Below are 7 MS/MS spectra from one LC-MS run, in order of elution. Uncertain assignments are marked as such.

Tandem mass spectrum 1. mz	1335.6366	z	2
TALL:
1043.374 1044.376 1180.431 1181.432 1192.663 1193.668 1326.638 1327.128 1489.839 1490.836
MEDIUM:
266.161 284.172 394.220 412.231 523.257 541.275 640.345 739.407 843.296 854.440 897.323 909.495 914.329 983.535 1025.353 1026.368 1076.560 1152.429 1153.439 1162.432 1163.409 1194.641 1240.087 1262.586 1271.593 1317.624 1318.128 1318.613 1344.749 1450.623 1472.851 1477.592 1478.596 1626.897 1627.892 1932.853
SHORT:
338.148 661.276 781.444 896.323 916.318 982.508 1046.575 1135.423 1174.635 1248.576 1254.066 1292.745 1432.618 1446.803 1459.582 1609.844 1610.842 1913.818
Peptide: EC(cam)TEGEHAEHPTVPLKDVVEQHK isolated at M+1
Confidence: very strong
Annotated peaks:
mz,ion
266.161,y2-H2O
284.172,y2
338.148,int EHA
394.220,y3-H2O
412.231,y3
523.257,y4-H2O
541.275,y4
640.345,y5
739.407,y6
843.296,b7
854.440,y7
896.323,b8-H2O
897.323,b8-H2O M+1
914.329,b8
982.508,y17++
1025.353,b9-H2O
1043.374,b9
1044.376,b9 M+1
1162.432,b10-H2O
1180.431,b10
1181.432,b10 M+1
1192.663,y10
1193.668,y10 M+1
1326.638,precursor-NH3++
1327.128,precursor-NH3++ M+1
1459.582,b13-H2O
1477.592,b13
1478.596,b13 M+1
1489.839,y13
1490.836,y13 M+1
1626.897,y14
1627.892,y14 M+1
1913.818,b17-NH3

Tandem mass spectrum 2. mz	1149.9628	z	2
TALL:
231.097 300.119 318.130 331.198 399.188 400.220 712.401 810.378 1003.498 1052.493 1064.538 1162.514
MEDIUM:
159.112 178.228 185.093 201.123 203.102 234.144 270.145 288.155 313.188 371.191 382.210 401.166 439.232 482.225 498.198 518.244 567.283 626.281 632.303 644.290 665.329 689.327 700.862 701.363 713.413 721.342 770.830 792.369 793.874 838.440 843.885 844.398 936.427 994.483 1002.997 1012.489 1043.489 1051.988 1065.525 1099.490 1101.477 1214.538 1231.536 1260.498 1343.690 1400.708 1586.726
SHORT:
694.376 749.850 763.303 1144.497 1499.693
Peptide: TESVTSGPLS(ph)PEGS(ph)PSKS(ph)PSK
Confidence: moderate
Also possible: TESVTS(ph)GPLSPEGS(ph)PSKS(ph)PSK, very weak
Annotated peaks, assuming the first:
mz,ion
185.093,int PS
201.123,int VT
203.102,a2
231.097,b2
234.144,y2
270.145,int SVT-H2O
288.155,int SVT
300.119,b3-H2O
313.188,y3-H2O
318.130,b3
331.198,y3
399.188,b4-H2O
400.220,y4-H3PO4
498.198,y4
518.244,b5
626.281,y5
644.290,b7-H2O
712.401,y7-H3PO4
792.369,y7-H2O
810.378,y7
936.427,y9-H3PO4
1162.514,y11-H3PO4
1260.498,y11

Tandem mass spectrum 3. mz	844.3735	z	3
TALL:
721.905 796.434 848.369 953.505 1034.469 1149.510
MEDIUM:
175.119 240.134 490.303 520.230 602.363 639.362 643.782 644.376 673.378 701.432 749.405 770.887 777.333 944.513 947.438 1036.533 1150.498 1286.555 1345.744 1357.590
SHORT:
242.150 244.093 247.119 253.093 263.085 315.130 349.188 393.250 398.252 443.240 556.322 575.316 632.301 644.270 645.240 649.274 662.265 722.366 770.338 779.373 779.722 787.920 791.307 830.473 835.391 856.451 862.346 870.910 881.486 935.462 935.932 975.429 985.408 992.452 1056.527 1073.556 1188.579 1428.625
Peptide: C(pyrocam)FEKNEAIQAAHDSVAQEGQC(cam)R
Confidence: moderate
Annotated peaks:
mz,ion
175.119,y1
263.085,a2
315.130,int NEA
520.230,y4
643.782,y11++
645.240,b5-NH3
649.274,y5
662.265,b5
770.338,y14-NH3++
777.333,y6
791.307,b6
835.391,y15++
848.369,y7
862.346,b7
870.910,y16++
947.438,y8
975.429,b8
992.452,y18++
1034.469,y9
1286.555,y11
1357.590,y12
1428.625,y13

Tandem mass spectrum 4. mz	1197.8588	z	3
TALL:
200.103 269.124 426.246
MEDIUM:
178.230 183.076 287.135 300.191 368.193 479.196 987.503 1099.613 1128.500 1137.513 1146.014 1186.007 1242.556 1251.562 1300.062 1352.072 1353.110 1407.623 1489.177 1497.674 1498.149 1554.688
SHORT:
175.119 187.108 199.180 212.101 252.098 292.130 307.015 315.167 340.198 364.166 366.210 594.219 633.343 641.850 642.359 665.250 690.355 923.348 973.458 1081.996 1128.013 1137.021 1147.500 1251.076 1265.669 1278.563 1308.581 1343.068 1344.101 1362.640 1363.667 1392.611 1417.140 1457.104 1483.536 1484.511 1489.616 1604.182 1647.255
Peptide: AQSVLYQSDLDES(ph)ESC(cam)TAEDGATSRPLSSPPGR isolated at M+1
Confidence: weak
Also possible: AQSVLYQ(deam)SDLDES(ph)ESC(cam)TAEDGATSRPLSSPPGR, very weak; AQSVLYQSDLDESESC(cam)TAEDGATSRPLSS(ph)PPGR isolated at M+1, very weak
Annotated peaks, assuming the first:
mz,ion
175.119,y1
183.076,b2-NH3
187.108,int SV
200.103,b2
269.124,b3-H2O
287.135,b3
292.130,int YQ
300.191,int SVL
315.167,int QSV
368.193,b4-H2O
426.246,y4
633.343,y13-NH3++
641.850,y13++
690.355,y14-H2O++
973.458,y19++
1137.021,y22-H3PO4++
1186.007,y22++
1251.076,y24-H3PO4++
1265.669,y13-NH3
1300.062,y24++
1308.581,y25-H3PO4++
1497.674,y28-H3PO4++
1647.255,y31-H3PO4++

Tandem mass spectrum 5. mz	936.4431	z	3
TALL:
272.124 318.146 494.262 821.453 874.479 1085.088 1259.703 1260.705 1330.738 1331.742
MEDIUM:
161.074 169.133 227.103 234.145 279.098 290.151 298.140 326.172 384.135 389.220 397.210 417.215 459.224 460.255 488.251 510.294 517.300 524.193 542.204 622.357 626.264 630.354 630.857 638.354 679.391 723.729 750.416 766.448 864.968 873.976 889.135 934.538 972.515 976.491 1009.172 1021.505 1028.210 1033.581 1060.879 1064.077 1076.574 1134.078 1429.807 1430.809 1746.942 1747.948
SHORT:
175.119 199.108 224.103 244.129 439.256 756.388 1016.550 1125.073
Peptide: GDVMSTAC(cam)GT(ph)PGYVAPEVLAQKPYSK isolated at M+1
Confidence: weak
Also possible: GDVMST(ph)AC(cam)GTPGYVAPEVLAQKPYSK isolated at M+1, very weak; GDVMS(ph)TAC(cam)GTPGYVAPEVLAQKPYSK isolated at M+1, very weak
Annotated peaks, assuming the first:
mz,ion
199.108,y3++
234.145,y2
244.129,a3
272.124,b3
298.140,int APE
318.146,int PGY
326.172,int PEV
389.220,int KPY
397.210,y3
417.215,int PGYV
439.256,int PEVL
488.251,int PGYVA
494.262,y4
510.294,int PEVLA
622.357,y5
630.354,y11++
630.857,y11++ M+1
638.354,int PEVLAQ
750.416,y6
821.453,y7
864.968,y16-H2O++
873.976,y16++
874.479,y16++ M+1
934.538,y8
1259.703,y11
1260.705,y11 M+1
1330.738,y12
1331.742,y12 M+1
1429.807,y13
1430.809,y13 M+1
1746.942,y16
1747.948,y16 M+1

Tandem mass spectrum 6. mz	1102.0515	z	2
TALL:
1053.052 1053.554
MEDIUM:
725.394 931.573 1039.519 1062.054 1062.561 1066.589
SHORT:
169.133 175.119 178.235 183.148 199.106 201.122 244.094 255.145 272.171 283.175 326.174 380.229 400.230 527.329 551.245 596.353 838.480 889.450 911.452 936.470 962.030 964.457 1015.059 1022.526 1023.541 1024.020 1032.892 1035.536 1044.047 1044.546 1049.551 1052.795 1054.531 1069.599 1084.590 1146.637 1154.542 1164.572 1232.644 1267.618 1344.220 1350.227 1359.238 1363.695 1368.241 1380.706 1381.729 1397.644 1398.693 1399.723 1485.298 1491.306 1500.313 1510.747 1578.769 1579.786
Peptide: SLLGRS(ph)LELN(deam)GAGEPVEGAPR
Confidence: strong
Annotated peaks:
mz,ion
175.119,y1
201.122,b2
244.094,int N(deam)GA
255.145,y2-NH3
272.171,y2
400.230,y4
527.329,b5
596.353,b6-H3PO4
725.394,y7
838.480,b8-H3PO4
911.452,y9
936.470,b8
1039.519,y11
1049.551,b9
1053.052,precursor-H3PO4++
1053.554,precursor-H3PO4++ M+1
1066.589,b10-H3PO4
1154.542,y12
1164.572,b10
1267.618,y13
1380.706,b14-H3PO4
1578.769,y16-H3PO4
1579.786,y16-H3PO4 M+1

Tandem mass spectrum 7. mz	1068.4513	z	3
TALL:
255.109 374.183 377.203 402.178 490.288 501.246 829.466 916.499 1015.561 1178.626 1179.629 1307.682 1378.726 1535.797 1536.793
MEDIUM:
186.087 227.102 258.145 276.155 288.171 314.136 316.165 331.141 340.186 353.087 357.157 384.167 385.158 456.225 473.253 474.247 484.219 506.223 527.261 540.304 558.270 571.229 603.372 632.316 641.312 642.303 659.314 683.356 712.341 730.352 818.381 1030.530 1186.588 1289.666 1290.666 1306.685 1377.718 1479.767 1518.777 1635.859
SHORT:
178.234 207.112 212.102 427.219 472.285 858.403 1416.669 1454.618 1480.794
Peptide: ISSESFSSLSSDY(ph)LETSPEEEGEC(cam)PLSR isolated at M+1
Confidence: very weak
Also possible: ISSESFSSLSSDYLETS(ph)PEEEGEC(cam)PLSR isolated at M+1, very weak; ISSES(ph)FSSLSSDYLETSPEEEGEC(cam)PLSR isolated at M+1, very weak; ISS(ph)ESFSSLSSDYLETSPEEEGEC(cam)PLSR isolated at M+1, very weak
Annotated peaks, assuming the first:
mz,ion
472.285,y4
632.316,y5
818.381,y7

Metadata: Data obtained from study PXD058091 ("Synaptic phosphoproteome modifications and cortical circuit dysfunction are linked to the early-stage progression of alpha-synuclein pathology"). The sample material stems from Mus musculus. Sample conditions: strain: C57; material: sensorimotor cortex homogenate; treatment: alpha-synuclein preformed fibrils; time: 3 months post-injection; extract: phosphopeptide enrichment (PolyMAC). Digestion of the proteins employed trypsin. Precursors were fragmented using HCD; instrument: Orbitrap Fusion Lumos.